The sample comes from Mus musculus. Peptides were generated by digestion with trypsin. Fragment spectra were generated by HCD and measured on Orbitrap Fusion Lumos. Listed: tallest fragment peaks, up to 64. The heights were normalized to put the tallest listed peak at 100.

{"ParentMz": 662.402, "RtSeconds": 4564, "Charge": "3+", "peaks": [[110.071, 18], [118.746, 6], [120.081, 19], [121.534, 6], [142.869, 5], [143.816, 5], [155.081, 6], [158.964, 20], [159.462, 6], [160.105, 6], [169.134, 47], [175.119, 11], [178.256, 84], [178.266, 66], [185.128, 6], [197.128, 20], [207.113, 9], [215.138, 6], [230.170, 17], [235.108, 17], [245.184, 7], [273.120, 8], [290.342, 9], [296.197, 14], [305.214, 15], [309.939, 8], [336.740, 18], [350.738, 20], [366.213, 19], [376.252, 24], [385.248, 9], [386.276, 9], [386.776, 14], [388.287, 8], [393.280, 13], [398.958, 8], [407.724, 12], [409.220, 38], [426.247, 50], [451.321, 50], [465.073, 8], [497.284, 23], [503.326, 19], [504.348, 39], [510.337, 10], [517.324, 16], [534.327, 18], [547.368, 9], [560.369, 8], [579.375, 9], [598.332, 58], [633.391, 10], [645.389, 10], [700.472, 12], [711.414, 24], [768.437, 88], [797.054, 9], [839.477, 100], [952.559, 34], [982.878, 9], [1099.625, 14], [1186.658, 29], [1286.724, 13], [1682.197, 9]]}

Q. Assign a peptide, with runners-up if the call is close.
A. AK(+304.21)PVVSFIAGITAPPGR, firm

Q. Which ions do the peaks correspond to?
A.
839.48 → y9
768.44 → y8
598.33 → y6
426.25 → y4
169.13 → internal-PV-CO
504.35 → b2
409.22 → y4-NH3
952.56 → y10
1186.66 → y12
711.41 → y7
497.28 → y5
197.13 → internal-PV
350.74 → b4(2+)
120.08 → imm(F)
235.11 → internal-SF
517.32 → b7(2+)
305.21 → tag ion
296.20 → internal-PVV
1099.63 → y11
700.47 → b4
175.12 → y1
207.11 → internal-SF-CO
215.14 → internal-IT
155.08 → internal-PG
185.13 → internal-IA

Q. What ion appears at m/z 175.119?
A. What appears at m/z 175.119 is y1, namely the last residue (R), charge 1+.

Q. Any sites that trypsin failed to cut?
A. It has none.

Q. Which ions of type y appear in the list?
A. y1, y4, y5, y6, y7, y8, y9, y10, y11 and y12.

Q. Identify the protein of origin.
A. Succinate--CoA ligase [ADP/GDP-forming] subunit alpha, mitochondrial (Suclg1, Q9WUM5), residues 279 to 295.